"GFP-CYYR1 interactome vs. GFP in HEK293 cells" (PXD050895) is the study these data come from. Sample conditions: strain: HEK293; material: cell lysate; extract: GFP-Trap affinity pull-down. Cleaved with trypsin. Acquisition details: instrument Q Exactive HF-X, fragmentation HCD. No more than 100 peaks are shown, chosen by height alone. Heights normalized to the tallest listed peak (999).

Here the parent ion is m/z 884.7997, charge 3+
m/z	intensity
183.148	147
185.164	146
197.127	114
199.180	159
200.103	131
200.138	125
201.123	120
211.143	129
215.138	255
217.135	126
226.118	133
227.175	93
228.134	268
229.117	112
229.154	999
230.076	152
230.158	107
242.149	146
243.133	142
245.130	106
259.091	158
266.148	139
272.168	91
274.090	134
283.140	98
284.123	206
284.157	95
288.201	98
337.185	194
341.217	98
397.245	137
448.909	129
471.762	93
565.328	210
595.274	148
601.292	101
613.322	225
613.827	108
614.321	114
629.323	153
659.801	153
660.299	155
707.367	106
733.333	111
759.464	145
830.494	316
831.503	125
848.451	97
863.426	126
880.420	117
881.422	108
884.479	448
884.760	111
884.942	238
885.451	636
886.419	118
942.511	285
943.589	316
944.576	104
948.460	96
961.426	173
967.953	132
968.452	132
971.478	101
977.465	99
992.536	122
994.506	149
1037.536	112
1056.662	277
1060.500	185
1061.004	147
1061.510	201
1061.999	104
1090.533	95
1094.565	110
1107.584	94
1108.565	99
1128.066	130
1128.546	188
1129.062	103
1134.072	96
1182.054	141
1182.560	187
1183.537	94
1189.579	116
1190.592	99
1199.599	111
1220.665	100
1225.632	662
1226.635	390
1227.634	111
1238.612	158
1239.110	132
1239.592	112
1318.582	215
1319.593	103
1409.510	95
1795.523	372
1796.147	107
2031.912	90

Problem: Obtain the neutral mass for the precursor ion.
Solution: The m/z less the proton mass (1.00728), all multiplied by 3, is 2651.377 Da.

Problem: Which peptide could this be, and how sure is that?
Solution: {"ELRETNSMVEEFMLLANISVAKK": 0.98}

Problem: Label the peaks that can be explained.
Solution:
ion	m/z
a2	215.14
b2	243.13
b10++	595.27
b5	629.32
b11++	659.80
b11++ isotope	660.30
b12++	733.33
y7	759.46
y8	830.49
y8 isotope	831.50
y9	943.59
b8	961.43
y10	1056.66
b9	1060.50
b9 isotope	1061.51
b21++	1189.58
b11	1318.58
b11 isotope	1319.59

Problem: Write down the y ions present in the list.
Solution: y7, y8, y9 and y10.

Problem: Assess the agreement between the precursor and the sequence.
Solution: +4.1 ppm, based on a calculated m/z of 884.7960.

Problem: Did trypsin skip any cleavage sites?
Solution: 2; cleavage was missed after R3 and K22.

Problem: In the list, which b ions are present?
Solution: b2, b5, b8, b9, b10, b11, b12 and b21.